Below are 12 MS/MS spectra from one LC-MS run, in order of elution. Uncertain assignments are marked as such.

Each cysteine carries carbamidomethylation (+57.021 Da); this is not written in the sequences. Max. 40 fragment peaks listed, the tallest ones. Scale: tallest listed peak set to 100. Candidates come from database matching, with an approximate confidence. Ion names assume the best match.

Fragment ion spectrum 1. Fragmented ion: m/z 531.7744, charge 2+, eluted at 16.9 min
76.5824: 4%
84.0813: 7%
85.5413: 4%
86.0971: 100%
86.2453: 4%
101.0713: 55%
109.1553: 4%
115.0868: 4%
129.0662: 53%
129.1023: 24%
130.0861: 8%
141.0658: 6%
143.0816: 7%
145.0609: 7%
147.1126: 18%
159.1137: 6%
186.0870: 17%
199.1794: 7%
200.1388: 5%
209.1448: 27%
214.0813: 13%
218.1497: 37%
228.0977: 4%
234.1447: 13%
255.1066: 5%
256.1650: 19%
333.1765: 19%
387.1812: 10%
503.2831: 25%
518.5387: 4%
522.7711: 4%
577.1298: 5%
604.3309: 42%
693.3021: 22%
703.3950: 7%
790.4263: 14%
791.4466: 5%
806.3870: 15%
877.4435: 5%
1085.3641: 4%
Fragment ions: none
Proposed sequence: unassigned

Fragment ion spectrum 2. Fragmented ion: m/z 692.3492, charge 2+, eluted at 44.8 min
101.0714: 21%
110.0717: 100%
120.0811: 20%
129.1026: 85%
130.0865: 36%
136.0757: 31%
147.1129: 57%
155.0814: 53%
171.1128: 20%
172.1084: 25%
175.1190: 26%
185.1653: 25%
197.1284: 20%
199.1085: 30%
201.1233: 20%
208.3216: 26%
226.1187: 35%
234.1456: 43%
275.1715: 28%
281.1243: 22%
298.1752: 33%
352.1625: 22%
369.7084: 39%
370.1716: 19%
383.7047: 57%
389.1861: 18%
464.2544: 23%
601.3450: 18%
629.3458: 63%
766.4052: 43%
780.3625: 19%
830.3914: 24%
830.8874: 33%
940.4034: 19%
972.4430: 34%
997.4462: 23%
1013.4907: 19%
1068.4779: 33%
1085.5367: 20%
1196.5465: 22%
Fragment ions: none
Proposed sequence: not identified

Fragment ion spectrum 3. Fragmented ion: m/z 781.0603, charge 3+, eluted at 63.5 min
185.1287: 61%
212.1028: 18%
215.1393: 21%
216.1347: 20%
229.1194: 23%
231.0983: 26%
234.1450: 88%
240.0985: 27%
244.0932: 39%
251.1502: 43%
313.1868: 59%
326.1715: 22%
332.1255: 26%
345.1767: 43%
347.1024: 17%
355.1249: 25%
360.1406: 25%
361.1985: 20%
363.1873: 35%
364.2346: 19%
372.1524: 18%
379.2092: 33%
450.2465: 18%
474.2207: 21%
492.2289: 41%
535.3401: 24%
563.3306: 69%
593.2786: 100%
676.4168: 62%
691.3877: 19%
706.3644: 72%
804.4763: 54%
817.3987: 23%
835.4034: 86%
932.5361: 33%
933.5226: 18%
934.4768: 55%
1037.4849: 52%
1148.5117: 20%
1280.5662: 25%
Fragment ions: none
Proposed sequence: no reliable match

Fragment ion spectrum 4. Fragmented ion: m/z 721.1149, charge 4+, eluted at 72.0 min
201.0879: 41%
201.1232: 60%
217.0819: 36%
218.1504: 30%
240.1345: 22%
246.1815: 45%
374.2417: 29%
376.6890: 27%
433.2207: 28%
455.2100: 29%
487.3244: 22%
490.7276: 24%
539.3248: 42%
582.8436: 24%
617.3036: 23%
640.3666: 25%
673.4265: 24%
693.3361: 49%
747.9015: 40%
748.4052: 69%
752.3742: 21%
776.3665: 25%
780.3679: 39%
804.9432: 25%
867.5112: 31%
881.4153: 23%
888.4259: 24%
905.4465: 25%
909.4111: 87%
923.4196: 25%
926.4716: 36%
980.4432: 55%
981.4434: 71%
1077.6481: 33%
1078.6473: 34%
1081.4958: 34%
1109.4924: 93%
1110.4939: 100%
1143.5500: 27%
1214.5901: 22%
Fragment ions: none
Proposed sequence: unassigned

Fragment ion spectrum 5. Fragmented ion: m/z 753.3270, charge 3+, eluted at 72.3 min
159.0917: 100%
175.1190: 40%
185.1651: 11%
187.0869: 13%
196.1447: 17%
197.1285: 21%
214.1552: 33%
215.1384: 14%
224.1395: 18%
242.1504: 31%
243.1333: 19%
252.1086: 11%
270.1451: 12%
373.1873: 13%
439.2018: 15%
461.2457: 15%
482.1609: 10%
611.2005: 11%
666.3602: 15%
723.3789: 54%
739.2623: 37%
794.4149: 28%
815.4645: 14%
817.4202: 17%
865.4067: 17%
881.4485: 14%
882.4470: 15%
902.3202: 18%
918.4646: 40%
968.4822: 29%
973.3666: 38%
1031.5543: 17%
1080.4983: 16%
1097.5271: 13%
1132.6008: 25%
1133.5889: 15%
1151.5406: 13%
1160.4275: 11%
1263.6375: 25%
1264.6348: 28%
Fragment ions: none
Proposed sequence: unassigned

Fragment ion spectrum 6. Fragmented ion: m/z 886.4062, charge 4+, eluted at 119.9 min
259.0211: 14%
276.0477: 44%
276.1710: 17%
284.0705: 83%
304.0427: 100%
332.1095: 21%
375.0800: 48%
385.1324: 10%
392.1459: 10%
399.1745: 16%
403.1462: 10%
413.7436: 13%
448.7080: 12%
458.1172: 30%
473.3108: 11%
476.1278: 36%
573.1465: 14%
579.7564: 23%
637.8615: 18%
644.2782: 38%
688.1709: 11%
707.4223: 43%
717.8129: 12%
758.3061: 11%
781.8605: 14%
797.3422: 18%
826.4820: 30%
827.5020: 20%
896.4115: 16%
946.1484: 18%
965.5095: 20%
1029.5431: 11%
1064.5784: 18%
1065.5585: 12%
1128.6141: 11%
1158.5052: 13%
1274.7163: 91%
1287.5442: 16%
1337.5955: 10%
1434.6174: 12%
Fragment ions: none
Proposed sequence: no peptide assigned

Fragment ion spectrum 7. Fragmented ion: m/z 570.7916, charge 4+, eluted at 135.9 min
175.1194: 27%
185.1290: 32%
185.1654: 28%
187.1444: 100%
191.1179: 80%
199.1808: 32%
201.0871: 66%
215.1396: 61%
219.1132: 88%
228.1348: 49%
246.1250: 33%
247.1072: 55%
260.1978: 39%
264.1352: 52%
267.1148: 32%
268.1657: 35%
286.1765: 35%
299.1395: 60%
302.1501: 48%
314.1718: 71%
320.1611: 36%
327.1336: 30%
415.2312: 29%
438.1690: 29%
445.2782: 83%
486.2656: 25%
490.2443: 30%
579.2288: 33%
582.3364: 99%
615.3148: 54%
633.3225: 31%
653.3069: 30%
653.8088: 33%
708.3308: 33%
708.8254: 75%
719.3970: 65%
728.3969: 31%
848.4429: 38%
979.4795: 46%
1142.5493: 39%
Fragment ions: none
Proposed sequence: unknown

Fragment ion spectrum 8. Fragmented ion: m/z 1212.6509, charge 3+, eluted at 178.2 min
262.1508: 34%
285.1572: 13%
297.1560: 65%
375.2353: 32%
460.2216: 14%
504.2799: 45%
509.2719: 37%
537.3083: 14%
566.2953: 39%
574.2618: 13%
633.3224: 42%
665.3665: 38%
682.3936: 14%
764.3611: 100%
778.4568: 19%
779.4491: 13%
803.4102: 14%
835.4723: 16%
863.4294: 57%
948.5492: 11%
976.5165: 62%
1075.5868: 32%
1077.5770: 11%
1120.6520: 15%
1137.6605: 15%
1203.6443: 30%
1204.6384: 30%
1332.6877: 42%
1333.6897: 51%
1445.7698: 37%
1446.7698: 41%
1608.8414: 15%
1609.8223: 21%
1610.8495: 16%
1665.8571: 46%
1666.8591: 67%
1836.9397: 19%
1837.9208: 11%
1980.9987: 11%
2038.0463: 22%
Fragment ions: none
Proposed sequence: no peptide assigned

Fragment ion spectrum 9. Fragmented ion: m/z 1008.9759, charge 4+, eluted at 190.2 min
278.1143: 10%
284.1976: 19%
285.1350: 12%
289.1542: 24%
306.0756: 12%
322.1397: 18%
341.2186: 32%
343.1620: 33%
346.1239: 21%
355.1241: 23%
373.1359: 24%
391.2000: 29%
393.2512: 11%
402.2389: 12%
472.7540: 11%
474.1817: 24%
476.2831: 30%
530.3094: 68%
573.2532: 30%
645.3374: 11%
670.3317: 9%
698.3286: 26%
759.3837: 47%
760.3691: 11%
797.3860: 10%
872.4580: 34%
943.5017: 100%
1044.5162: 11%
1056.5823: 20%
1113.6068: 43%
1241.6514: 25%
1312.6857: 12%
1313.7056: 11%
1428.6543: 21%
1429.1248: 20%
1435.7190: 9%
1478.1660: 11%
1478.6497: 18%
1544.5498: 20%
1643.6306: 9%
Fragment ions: none
Proposed sequence: no reliable match

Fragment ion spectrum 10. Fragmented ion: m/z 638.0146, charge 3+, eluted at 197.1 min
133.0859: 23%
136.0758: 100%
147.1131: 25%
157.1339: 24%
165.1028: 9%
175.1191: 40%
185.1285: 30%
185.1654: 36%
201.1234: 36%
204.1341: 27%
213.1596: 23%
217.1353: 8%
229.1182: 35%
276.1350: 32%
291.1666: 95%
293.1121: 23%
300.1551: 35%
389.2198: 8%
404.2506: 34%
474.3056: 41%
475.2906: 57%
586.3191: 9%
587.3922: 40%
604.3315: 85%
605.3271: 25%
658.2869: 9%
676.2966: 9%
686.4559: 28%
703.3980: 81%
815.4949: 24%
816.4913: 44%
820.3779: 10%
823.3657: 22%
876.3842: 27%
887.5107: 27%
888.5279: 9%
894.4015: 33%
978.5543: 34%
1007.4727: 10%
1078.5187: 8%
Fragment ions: none
Proposed sequence: no reliable match

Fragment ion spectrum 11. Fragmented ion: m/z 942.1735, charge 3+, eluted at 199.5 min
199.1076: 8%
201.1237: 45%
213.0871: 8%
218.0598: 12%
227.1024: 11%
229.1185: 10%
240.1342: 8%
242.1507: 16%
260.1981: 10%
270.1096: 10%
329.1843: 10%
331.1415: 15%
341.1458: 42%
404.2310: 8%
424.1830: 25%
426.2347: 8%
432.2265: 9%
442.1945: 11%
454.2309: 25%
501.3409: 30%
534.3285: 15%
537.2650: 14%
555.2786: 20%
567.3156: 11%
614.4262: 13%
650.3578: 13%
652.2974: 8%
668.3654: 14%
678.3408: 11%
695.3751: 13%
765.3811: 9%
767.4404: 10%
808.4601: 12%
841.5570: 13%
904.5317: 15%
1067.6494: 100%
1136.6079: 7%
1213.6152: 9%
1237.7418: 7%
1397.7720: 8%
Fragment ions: none
Proposed sequence: not identified

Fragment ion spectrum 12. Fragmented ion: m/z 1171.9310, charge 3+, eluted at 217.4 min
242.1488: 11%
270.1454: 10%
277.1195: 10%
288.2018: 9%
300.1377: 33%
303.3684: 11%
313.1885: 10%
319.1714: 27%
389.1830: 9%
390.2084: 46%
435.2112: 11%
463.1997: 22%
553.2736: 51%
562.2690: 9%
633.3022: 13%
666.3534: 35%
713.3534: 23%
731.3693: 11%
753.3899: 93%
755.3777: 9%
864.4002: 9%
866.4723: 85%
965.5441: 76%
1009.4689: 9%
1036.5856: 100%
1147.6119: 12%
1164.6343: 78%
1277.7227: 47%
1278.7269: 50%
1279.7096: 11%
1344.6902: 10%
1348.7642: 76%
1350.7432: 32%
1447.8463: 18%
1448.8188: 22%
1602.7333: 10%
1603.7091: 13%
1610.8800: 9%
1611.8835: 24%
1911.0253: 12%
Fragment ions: none
Proposed sequence: unknown

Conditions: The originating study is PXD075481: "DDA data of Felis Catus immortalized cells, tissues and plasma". Material from Felis catus was analysed. Resource study building a PeptideAtlas of the domestic cat proteome from immortalized feline cell lines, several tissues and serum using DDA proteomics. Tissues come from a single healthy cat, acquired as technical replicate runs; the aim is identification coverage, not comparison between groups. The sample: material: brain tissue; health: healthy. The digesting enzyme was trypsin. Setup: Q Exactive HF, HCD.